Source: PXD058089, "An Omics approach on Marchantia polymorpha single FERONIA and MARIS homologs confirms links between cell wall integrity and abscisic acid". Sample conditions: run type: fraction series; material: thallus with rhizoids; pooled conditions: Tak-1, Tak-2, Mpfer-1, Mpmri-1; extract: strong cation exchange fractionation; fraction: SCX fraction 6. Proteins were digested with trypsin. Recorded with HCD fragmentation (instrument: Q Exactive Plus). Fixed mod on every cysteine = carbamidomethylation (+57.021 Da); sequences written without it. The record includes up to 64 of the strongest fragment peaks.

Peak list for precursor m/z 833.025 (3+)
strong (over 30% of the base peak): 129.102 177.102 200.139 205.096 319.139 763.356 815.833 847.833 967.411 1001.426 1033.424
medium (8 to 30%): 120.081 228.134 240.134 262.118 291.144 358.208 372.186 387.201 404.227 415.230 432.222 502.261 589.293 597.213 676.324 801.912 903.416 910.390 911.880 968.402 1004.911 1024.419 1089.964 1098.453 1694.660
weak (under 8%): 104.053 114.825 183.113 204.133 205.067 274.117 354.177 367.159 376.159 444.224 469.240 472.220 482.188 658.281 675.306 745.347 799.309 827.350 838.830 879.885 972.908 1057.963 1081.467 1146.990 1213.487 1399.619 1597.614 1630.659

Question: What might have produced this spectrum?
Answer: GFNIGGEKPPGDDDMGM(ox)SSSSGPGGK
Match confidence: 0.99

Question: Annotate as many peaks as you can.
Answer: imm. M 104.053, imm. F 120.081, y1-H2O 129.102, a2 177.102, NI-CO internal 200.139, y2 204.133, b2 205.096, NI internal 228.134, FN internal 262.118, a3 291.144, b3 319.139, y4 358.208, PPGD internal 367.159, GGEK internal 372.186, a4 404.227, y5 415.230, b4 432.222, b5-NH3 472.220, PPGDD internal 482.188, y6 502.261, y7 589.293, PPGDDD internal 597.213, b7-NH3 658.281, b7 675.306, y8 676.324, y9-H2O 745.347, y9 763.356, y17(2+) 799.309, y18-CH4SO(2+) 815.833, prec-NH3(3+) 827.350, y18-H2O(2+) 838.830, y18(2+) 847.833, y19-CH4SO(2+) 879.885, y11-CH4SO 903.416, y10 910.390, y19(2+) 911.880, y11 967.411, y21-CH4SO(2+) 972.908, y22-CH4SO(2+) 1001.426, y21(2+) 1004.911, y22-H2O(2+) 1024.419, y22(2+) 1033.424, y23-CH4SO(2+) 1057.963, y23(2+) 1089.964, y12 1098.453, y24(2+) 1146.990, y13 1213.487, b14 1399.619, y17 1597.614, y18-CH4SO 1630.659, y18 1694.660